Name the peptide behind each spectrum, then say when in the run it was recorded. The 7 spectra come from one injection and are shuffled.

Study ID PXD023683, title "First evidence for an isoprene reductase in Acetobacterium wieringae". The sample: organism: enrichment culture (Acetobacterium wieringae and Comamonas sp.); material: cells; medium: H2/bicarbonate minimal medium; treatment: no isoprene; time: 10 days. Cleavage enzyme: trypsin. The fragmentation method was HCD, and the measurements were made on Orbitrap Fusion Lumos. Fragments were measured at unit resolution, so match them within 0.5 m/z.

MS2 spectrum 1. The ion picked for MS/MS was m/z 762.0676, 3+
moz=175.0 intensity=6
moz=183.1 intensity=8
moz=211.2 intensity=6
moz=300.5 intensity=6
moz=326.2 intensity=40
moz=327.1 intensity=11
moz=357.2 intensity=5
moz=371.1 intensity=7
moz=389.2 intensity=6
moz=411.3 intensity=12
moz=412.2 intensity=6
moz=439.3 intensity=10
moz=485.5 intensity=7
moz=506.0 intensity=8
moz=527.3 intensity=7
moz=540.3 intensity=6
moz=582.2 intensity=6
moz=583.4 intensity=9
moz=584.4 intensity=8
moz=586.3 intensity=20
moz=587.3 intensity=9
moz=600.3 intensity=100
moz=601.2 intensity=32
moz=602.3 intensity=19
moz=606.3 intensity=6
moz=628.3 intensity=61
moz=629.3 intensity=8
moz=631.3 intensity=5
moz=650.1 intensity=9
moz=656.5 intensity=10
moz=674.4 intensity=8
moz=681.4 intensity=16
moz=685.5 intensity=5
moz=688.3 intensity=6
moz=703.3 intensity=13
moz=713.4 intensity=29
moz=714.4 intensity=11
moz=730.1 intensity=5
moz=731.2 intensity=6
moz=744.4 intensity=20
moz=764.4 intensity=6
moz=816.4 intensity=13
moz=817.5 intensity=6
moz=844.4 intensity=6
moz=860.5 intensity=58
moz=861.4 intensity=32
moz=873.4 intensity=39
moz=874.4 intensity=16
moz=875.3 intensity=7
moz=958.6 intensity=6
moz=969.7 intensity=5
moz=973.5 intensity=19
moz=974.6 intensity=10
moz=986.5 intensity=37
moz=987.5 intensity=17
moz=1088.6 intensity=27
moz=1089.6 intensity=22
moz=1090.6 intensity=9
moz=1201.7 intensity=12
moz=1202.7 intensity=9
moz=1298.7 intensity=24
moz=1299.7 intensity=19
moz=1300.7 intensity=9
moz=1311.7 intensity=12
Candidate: GIKDADSADIPLDIFLPQAER
Estimated probability: 99%
Explained peaks: 175.0 [y1+], 713.4 [y6+], 860.5 [y7+], 973.5 [y8+], 1088.6 [y9+], 1201.7 [y10+], 1298.7 [y11+], 650.1 [y11++], 873.4 [b9+], 986.5 [b10+], 1311.7 [b13+], 656.5 [b13++], 600.3 [y5+ or b6+], 714.4 [y6+ isotope], 861.4 [y7+ isotope], 874.4 [b9+ isotope], 974.6 [y8+ isotope], 987.5 [b10+ isotope], 1089.6 [y9+ isotope], 1202.7 [y10+ isotope], 1299.7 [y11+ isotope]
RT (min): 40.9

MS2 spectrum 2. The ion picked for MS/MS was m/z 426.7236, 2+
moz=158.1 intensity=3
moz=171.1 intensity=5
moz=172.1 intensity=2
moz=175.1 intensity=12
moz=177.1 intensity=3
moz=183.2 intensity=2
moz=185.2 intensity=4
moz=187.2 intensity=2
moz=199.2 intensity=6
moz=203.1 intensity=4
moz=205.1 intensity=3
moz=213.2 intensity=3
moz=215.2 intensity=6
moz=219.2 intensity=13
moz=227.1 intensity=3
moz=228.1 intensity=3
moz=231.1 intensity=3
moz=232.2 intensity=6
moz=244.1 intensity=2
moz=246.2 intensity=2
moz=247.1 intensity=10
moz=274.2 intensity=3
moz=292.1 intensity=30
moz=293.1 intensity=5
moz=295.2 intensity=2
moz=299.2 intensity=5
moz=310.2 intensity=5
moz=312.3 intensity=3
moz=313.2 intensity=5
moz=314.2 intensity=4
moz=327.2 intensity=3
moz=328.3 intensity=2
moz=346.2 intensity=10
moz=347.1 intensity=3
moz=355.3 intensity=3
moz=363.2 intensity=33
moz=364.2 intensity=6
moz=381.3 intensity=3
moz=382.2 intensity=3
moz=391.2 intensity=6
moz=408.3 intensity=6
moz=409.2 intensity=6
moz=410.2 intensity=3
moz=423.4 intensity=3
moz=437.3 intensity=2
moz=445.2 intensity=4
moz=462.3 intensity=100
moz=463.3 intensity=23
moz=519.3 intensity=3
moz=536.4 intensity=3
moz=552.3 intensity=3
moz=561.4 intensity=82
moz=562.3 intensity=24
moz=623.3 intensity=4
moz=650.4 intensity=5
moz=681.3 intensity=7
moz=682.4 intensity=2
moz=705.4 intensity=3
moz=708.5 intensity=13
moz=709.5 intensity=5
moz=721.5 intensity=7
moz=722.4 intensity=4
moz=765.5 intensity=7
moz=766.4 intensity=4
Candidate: SGFVVMGR
Estimated probability: 99%
Explained peaks: 175.1 [y1+], 232.2 [y2+], 363.2 [y3+], 462.3 [y4+], 561.4 [y5+], 708.5 [y6+], 765.5 [y7+], 292.1 [b3+], 391.2 [b4+], 158.1 [y1-NH3+], 215.2 [y2-NH3+], 346.2 [y3-NH3+], 445.2 [y4-NH3+], 274.2 [b3-H2O+], 364.2 [y3+ isotope], 463.3 [y4+ isotope], 562.3 [y5+ isotope], 709.5 [y6+ isotope], 766.4 [y7+ isotope]
RT (min): 30.7

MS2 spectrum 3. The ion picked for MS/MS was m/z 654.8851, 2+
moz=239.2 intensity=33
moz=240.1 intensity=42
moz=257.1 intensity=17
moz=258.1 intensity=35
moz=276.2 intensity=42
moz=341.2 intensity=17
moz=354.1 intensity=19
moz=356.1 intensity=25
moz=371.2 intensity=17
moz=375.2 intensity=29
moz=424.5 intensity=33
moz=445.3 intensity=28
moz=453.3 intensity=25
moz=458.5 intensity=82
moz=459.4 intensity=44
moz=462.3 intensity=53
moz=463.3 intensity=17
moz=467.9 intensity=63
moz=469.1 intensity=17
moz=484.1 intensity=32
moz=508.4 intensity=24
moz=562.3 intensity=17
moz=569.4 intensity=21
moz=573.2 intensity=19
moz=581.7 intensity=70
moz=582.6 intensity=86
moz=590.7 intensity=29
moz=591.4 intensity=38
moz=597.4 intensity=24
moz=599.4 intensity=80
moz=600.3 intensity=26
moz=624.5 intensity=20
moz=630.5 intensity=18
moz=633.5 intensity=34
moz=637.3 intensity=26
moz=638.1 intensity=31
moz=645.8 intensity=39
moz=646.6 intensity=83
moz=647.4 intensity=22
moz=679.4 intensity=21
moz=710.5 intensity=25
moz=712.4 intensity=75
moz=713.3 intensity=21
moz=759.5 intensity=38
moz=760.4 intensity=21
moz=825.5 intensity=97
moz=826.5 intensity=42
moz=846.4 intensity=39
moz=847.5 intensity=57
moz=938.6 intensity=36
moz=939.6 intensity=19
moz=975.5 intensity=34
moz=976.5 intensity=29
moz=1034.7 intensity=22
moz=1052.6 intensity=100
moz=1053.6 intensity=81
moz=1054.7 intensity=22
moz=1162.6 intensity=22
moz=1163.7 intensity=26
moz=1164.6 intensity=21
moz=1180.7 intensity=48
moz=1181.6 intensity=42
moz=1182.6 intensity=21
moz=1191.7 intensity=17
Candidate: KQNIIIHSVEK
Estimated probability: 99%
Explained peaks: 276.2 [y2+], 375.2 [y3+], 462.3 [y4+], 599.4 [y5+], 712.4 [y6+], 825.5 [y7+], 938.6 [y8+], 1052.6 [y9+], 1180.7 [y10+], 257.1 [b2+], 371.2 [b3+], 597.4 [b5+], 710.5 [b6+], 847.5 [b7+], 424.5 [b7++], 467.9 [b8++], 1162.6 [b10+], 445.3 [y4-NH3+], 1163.7 [y10-NH3+], 239.2 [b2-H2O+], 240.1 [b2-NH3+], 354.1 [b3-NH3+], 569.4 [a5+], 645.8 [p-H2O++], 463.3 [y4+ isotope], 600.3 [y5+ isotope], 713.3 [y6+ isotope], 826.5 [y7+ isotope], 939.6 [y8+ isotope], 1053.6 [y9+ isotope], 1164.6 [y10-NH3+ isotope], 1181.6 [y10+ isotope]
RT (min): 24.8

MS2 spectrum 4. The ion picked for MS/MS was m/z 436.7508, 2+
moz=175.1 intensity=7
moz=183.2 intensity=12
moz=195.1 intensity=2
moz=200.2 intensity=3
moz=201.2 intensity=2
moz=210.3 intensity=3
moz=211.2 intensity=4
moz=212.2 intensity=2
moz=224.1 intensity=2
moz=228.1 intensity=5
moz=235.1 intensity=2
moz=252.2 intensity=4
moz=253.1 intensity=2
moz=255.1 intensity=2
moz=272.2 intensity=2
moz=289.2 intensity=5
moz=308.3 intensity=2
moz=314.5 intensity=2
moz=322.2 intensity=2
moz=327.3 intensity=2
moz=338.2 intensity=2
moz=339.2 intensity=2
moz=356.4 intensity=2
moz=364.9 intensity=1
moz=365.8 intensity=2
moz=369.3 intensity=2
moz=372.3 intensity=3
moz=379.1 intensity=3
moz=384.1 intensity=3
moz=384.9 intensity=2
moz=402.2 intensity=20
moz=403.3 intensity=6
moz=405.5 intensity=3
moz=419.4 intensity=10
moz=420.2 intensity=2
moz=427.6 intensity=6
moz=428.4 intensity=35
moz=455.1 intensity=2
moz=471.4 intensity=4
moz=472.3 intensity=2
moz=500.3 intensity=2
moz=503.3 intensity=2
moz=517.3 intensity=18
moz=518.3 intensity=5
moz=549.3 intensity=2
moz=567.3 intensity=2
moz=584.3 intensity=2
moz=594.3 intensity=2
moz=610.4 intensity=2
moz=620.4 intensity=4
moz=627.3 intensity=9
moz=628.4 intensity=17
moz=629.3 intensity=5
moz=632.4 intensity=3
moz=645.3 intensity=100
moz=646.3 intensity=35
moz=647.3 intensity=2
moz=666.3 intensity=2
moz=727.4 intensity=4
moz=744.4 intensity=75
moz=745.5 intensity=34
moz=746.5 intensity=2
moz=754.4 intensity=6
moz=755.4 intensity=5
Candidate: KVQDLNR
Estimated probability: 99%
Explained peaks: 175.1 [y1+], 289.2 [y2+], 402.2 [y3+], 517.3 [y4+], 645.3 [y5+], 744.4 [y6+], 228.1 [b2+], 471.4 [b4+], 272.2 [y2-NH3+], 500.3 [y4-NH3+], 627.3 [y5-H2O+], 628.4 [y5-NH3+], 727.4 [y6-NH3+], 211.2 [b2-NH3+], 338.2 [b3-H2O+], 339.2 [b3-NH3+], 200.2 [a2+], 403.3 [y3+ isotope], 472.3 [b4+ isotope], 518.3 [y4+ isotope], 629.3 [y5-NH3+ isotope], 646.3 [y5+ isotope], 745.5 [y6+ isotope]
RT (min): 20.4

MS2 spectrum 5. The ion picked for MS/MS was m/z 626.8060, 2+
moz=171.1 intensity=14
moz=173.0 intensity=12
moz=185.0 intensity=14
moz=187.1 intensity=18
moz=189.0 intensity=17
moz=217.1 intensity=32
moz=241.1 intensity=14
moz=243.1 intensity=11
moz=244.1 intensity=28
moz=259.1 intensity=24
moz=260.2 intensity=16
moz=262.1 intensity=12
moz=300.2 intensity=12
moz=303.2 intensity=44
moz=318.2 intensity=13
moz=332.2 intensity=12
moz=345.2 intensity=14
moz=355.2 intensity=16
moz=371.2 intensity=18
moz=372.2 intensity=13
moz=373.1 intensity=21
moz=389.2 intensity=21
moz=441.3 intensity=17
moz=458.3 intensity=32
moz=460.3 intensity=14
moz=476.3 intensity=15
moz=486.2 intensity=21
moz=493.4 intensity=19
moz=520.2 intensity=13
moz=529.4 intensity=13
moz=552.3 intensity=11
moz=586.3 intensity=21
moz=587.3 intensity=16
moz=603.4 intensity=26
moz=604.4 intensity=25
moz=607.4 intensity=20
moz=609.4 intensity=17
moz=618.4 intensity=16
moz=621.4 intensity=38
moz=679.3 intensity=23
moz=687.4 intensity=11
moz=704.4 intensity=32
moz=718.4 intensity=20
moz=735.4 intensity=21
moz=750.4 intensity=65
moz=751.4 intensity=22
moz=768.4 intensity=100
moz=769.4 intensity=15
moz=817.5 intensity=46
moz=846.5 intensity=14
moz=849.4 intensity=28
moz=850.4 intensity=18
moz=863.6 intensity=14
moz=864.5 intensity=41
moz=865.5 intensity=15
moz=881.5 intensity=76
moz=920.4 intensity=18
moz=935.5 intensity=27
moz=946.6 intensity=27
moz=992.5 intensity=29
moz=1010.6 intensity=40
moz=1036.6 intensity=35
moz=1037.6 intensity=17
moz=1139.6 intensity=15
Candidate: TDTAEQFAEIK
Estimated probability: 99%
Explained peaks: 260.2 [y2+], 460.3 [y4+], 607.4 [y5+], 735.4 [y6+], 864.5 [y7+], 935.5 [y8+], 1036.6 [y9+], 217.1 [b2+], 318.2 [b3+], 718.4 [y6-NH3+], 300.2 [b3-H2O+], 371.2 [b4-H2O+], 389.2 [b4+ or y3+], 846.5 [y7-H2O+ or b8-H2O+], 865.5 [y7+ isotope], 1037.6 [y9+ isotope]
RT (min): 30.1

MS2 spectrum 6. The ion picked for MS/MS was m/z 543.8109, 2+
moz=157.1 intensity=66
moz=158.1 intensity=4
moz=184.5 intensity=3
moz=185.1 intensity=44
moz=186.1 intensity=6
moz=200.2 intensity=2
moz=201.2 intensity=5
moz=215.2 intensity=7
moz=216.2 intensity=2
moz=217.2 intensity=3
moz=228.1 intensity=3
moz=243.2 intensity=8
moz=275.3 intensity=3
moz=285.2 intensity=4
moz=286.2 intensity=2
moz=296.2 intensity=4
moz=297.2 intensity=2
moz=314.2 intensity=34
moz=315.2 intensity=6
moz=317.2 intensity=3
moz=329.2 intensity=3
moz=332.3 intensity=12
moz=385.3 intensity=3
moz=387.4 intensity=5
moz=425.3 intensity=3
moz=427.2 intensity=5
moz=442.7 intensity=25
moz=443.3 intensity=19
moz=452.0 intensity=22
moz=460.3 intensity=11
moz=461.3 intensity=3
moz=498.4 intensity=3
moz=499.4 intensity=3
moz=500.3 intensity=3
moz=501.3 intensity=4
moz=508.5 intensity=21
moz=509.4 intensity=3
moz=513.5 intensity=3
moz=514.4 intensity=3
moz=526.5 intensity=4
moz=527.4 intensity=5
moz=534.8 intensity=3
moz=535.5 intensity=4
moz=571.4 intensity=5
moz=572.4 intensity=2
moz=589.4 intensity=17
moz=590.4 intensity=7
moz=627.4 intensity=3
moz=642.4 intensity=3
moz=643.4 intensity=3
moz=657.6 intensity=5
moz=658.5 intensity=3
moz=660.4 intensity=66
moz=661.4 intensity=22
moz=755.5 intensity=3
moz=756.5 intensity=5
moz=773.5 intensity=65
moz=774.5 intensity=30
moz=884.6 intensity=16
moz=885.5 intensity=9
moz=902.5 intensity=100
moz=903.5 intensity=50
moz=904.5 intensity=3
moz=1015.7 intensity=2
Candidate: ALELAEQGKK
Estimated probability: 99%
Explained peaks: 275.3 [y2+], 332.3 [y3+], 460.3 [y4+], 589.4 [y5+], 660.4 [y6+], 773.5 [y7+], 902.5 [y8+], 452.0 [y8++], 1015.7 [y9+], 508.5 [y9++], 185.1 [b2+], 314.2 [b3+], 427.2 [b4+], 498.4 [b5+], 627.4 [b6+], 443.3 [y4-NH3+], 571.4 [y5-H2O+], 642.4 [y6-H2O+], 643.4 [y6-NH3+], 756.5 [y7-NH3+], 884.6 [y8-H2O+], 296.2 [b3-H2O+], 157.1 [a2+], 461.3 [y4+ isotope], 590.4 [y5+ isotope], 661.4 [y6+ isotope], 774.5 [y7+ isotope], 903.5 [y8+ isotope]
RT (min): 24.7

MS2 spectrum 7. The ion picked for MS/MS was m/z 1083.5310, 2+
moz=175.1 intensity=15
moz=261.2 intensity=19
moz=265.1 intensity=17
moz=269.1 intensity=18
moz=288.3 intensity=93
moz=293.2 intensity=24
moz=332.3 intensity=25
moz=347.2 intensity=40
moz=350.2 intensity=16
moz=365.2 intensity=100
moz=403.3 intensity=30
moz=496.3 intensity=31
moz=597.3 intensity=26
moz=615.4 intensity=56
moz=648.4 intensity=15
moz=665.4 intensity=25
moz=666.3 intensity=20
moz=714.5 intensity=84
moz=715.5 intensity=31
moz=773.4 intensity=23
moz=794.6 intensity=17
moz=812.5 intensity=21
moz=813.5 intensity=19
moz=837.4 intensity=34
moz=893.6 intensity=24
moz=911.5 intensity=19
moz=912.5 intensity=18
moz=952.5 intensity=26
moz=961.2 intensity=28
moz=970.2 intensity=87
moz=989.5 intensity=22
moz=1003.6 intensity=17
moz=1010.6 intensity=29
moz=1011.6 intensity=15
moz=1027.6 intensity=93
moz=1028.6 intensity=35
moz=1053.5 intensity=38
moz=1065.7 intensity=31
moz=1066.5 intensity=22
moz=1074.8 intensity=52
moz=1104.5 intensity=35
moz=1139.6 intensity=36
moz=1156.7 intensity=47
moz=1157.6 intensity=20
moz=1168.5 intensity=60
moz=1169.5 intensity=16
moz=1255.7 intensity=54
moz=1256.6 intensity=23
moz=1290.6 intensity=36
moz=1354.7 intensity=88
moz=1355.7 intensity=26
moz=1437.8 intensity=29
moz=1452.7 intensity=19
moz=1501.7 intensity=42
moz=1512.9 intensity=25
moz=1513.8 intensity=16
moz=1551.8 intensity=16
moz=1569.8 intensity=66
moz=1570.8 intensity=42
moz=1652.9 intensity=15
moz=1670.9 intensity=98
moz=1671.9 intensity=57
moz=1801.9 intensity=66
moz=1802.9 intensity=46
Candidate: NIHMTGGTVVEPTDVPDDIR
Estimated probability: 99%
Explained peaks: 175.1 [y1+], 288.3 [y2+], 403.3 [y3+], 615.4 [y5+], 714.5 [y6+], 1027.6 [y9+], 1156.7 [y10+], 1255.7 [y11+], 1354.7 [y12+], 1512.9 [y14+], 1569.8 [y15+], 1670.9 [y16+], 1801.9 [y17+], 970.2 [y18++], 365.2 [b3+], 496.3 [b4+], 597.3 [b5+], 812.5 [b8+], 911.5 [b9+], 1010.6 [b10+], 1139.6 [b11+], 1452.7 [b14+], 1551.8 [b15+], 1437.8 [y13-H2O+], 1652.9 [y16-H2O+], 961.2 [y18-H2O++], 347.2 [b3-H2O+], 794.6 [b8-H2O+], 893.6 [b9-H2O+], 1074.8 [p-H2O++], 715.5 [y6+ isotope], 1011.6 [b10+ isotope], 1028.6 [y9+ isotope], 1157.6 [y10+ isotope], 1256.6 [y11+ isotope], 1355.7 [y12+ isotope], 1513.8 [y14+ isotope], 1570.8 [y15+ isotope], 1671.9 [y16+ isotope], 1802.9 [y17+ isotope]
RT (min): 31.9